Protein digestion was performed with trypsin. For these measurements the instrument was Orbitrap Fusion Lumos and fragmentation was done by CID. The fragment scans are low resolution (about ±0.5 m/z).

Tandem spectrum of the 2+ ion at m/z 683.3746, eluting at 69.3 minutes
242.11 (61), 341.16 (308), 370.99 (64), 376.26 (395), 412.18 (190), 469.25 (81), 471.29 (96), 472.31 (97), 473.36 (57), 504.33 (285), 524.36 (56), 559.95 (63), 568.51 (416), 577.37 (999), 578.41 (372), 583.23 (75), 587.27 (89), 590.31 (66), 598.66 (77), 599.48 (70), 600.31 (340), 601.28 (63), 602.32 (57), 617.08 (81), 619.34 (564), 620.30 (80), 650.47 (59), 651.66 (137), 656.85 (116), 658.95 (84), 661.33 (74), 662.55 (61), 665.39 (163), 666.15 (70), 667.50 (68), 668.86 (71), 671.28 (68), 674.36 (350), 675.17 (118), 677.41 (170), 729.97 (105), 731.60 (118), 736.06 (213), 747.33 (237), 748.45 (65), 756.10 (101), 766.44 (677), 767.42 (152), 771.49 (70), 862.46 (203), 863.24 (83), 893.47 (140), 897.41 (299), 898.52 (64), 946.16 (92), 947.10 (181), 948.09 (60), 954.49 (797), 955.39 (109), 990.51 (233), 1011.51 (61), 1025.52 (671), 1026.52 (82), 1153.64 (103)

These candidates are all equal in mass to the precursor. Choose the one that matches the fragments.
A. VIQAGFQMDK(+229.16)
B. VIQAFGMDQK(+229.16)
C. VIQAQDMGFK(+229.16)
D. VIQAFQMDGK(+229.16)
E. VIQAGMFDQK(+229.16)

Option E.

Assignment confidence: firm
Ion assignments:
* 341.16 = b3
* 376.26 = y1
* 412.18 = b4
* 469.25 = b5
* 504.33 = y2
* 577.37 = y8++
* 583.23 = b6-NH3
* 600.31 = b6
* 619.34 = y3
* 620.30 = y3 13C
* 674.36 = p-H2O++
* 747.33 = b7
* 766.44 = y4
* 767.42 = y4 13C
* 862.46 = b8
* 897.41 = y5
* 898.52 = y5 13C
* 954.49 = y6
* 955.39 = y6 13C
* 990.51 = b9
* 1025.52 = y7
* 1026.52 = y7 13C
* 1153.64 = y8